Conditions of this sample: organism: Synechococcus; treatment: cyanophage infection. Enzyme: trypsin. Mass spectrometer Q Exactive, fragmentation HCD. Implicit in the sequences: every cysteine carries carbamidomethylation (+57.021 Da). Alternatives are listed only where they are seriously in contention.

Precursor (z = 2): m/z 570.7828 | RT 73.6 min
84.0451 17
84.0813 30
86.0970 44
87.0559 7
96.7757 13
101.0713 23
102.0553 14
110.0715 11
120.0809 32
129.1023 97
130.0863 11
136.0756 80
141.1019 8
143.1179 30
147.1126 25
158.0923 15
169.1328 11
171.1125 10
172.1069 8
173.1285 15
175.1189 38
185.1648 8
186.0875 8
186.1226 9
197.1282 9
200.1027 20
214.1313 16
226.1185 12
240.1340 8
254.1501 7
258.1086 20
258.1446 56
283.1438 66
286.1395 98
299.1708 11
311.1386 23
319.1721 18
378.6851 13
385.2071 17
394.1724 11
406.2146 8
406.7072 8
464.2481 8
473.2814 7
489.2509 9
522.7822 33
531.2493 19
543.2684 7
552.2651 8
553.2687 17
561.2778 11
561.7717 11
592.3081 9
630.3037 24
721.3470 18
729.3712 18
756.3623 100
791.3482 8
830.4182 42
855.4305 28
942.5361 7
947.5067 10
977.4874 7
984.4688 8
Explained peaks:
| m/z | ion |
|---|---|
| 147.1126 | y1 |
| 406.2146 | y3 |
| 543.2684 | y4 |
| 630.3037 | y5 |
| 729.3712 | y6 |
| 830.4182 | y7 |
| 977.4874 | y8 |
| 489.2509 | y8 2+ |
| 311.1386 | b2 |
| 129.1023 | y1-H2O |
| 130.0863 | y1-NH3 |
| 406.7072 | y7-H2O 2+ |
| 394.1724 | b3-H2O |
| 283.1438 | a2 |
| 561.7717 | precursor-H2O 2+ |
| 84.0451 | imm Q-NH3 |
| 84.0813 | imm K-NH3 |
| 101.0713 | imm Q |
| 110.0715 | imm H |
| 120.0809 | imm F |
| 136.0756 | imm Y |
Best match: YFTVSHQMK
Confidence: high, 90%
Also possible: none close
Mods: none
Precursor error: +6.7 ppm
Matched intensity: 40%
Neutral mass: 1139.551 Da